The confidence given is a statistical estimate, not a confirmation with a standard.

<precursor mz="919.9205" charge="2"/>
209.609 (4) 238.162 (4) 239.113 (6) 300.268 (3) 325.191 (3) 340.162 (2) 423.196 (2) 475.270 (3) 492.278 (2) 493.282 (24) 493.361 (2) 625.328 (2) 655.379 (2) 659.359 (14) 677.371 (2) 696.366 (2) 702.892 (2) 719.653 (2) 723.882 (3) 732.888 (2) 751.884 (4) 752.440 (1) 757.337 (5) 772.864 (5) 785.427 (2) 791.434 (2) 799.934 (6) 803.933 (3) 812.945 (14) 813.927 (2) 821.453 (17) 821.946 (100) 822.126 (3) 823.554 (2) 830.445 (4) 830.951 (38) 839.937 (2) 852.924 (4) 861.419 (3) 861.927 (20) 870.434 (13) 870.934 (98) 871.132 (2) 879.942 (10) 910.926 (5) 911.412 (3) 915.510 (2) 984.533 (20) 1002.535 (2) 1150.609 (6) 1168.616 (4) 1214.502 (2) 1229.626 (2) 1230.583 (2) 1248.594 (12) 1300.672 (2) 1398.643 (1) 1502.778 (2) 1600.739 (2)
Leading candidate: THTTALAGR(+6)S(ph)PS(ph)PASGR(+6) - firm, 98%
Elemental formula: C56[13C]12H117N25O30P2
Calculated mass: 1837.8276 Da
Share of listed intensity explained: 44%
Backbone bonds with an ion: 10 of 16
From protein: Serine/arginine repetitive matrix protein 2 (SRRM2, Q9UQ35)
Species: Homo sapiens
Order not shown by the fragments: T1-H2, A5-L6, G8-R9, P11-S12, P13-A14, G16-R17
What each peak is:
mz,ion
238.162,y2
325.191,y3
493.282,y5
757.337,y7
1214.502,y11
1398.643,y13
1600.739,y15
239.113,b2
340.162,b3
625.328,b6
696.366,b7
915.510,b9
475.270,y5-H2O
659.359,y7-H3PO4
1229.626,y12-H3PO4
1300.672,y13-H3PO4
1502.778,y15-H3PO4
751.884,y15-H3PO4 2+
423.196,b4-H2O
984.533,b10-H3PO4
1248.594,b12-H3PO4
870.934,precursor-H3PO4 2+
910.926,precursor-H2O 2+
911.412,precursor-NH3 2+

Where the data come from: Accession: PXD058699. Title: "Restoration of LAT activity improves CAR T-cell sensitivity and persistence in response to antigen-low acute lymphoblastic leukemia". Species of origin: Homo sapiens. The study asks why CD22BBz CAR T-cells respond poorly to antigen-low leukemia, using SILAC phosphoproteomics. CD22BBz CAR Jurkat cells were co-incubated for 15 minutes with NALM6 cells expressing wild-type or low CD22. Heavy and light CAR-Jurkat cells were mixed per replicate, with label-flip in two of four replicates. Enzymatic digestion was performed using trypsin. The instrument in this experiment was Q Exactive HF-X; ions were fragmented by HCD.